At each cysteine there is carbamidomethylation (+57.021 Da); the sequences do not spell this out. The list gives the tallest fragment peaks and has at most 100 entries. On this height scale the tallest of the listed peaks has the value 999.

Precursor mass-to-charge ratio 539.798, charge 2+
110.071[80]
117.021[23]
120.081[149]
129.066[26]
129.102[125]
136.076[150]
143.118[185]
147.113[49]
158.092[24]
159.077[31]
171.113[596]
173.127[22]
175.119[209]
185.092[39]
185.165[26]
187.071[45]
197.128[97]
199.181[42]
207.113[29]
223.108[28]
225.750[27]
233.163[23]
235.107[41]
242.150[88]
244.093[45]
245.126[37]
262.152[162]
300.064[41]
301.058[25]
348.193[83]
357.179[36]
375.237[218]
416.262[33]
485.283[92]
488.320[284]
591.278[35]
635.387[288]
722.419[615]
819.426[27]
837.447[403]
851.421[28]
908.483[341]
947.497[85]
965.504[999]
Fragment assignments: y1 175.119; y2 262.152; y3 375.237; y4 488.320; y5 635.387; y6 722.419; y7 837.447; y8 908.483; y9 965.504; b2 171.113; b3 242.150; b4 357.179; b6 591.278; y1-NH3 158.092; y2-NH3 245.126; y9-H2O 947.497; a2 143.118; int GA 129.066; int AD-CO 159.077; int AD 187.071; int SF-CO 207.113; int SF 235.107; int GAD 244.093; int SFL 348.193; imm. F 120.081
Matches:
1. LGADSFLISR - near certain
Elemental formula: C48H79N13O15 | Cleavages seen: 9 of 9 | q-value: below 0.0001 | Stretches of unproven order: none

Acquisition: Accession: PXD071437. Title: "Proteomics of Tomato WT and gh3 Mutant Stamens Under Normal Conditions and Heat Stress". The sample was taken from Solanum lycopersicum. Experimental condition: strain: Micro-Tom; material: stamens from 10 mm floral buds. Proteolytic enzyme: trypsin. Mass spectrometer: Q Exactive.